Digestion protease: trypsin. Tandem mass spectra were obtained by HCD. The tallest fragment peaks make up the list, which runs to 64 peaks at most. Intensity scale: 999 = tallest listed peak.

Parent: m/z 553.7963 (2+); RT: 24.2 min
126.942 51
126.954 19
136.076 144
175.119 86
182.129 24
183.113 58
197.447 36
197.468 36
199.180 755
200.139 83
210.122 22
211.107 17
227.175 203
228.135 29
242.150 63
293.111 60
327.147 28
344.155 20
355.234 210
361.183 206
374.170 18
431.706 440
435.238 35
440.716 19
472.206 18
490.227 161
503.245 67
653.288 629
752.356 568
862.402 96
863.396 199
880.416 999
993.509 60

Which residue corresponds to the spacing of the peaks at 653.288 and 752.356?
The spacing of 99.068 matches valine (V), whose residue mass is 99.068.

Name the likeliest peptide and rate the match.
LIQVYEGER (confidence 99%)

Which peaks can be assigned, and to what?
136.076 = immonium Y, 175.119 = y1, 199.180 = a2, 200.139 = int. QV-CO, 227.175 = b2, 228.135 = int. QV, 242.150 = int. IQ, 293.111 = int. YE, 327.147 = y5++, 344.155 = y3-NH3, 355.234 = b3, 361.183 = y3, 431.706 = y7-H2O++, 440.716 = y7++, 490.227 = y4, 653.288 = y5, 752.356 = y6, 862.402 = y7-H2O, 863.396 = y7-NH3, 880.416 = y7, 993.509 = y8

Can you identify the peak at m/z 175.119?
The peak at m/z 175.119 is assigned to y1, which represents the last residue (R), charge 1+.

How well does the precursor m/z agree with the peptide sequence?
The error is +1.1 ppm relative to the theoretical m/z of 553.7957.

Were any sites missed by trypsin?
No missed cleavages.